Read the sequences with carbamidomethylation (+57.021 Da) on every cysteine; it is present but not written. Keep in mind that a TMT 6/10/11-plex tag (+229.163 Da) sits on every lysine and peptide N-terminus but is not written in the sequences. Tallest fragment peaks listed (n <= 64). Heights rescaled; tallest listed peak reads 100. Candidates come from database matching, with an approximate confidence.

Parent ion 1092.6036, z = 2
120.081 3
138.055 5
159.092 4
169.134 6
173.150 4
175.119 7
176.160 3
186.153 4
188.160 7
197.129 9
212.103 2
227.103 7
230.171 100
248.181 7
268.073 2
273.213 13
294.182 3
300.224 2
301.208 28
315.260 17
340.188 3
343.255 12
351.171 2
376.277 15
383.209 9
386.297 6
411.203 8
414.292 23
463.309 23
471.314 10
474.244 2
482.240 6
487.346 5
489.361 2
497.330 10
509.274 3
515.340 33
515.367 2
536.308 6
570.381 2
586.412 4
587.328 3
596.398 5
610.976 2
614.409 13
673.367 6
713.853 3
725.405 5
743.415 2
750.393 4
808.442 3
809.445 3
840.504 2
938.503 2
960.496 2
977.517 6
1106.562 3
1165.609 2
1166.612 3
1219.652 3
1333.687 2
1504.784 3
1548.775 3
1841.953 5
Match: IPPVNTNLENLYLQGNR (good)
Formula: C94[13C]4H159N26[15N]O29; Monoisotopic mass: 2183.1902 Da; Matched intensity: 33%; Bonds covered: 10 of 16; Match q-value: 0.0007; Protein: Fibromodulin (Fmod, P50608); Residues: 308-324; Stretches of unproven order: P2-V4, N5-T6, N10-L11, Q14-N16
Fragment matches: 175.12 y(1) | 230.17 whole tag | 315.26 a(1) | 343.26 b(1) | 474.24 y(4) | 587.33 y(5) | 750.39 y(6) | 960.50 y(8)-NH3 | 977.52 y(8) | 1106.56 y(9) | 1219.65 y(10) | 1333.69 y(11) | 1548.78 y(13) | 1841.95 y(16)
Apparently also in the isolation window: ALTVPELTQQM[Oxidation]FDSK, 2+, precursor 1091.60. Ions: 376.28 y(1) | 414.29 b(2) | 463.31 y(2) | 515.34 b(3) | 614.41 b(4) | 725.41 y(4) | 840.50 b(6)

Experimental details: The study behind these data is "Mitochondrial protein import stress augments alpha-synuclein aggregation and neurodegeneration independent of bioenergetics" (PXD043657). The sample comes from Mus musculus. Experimental condition: material: spinal cord, Triton X-100 insoluble fraction; extract: 0.5% Triton X-100 insoluble fraction. Cleavage enzyme: trypsin. Measurements were performed with Orbitrap Fusion Lumos as the instrument.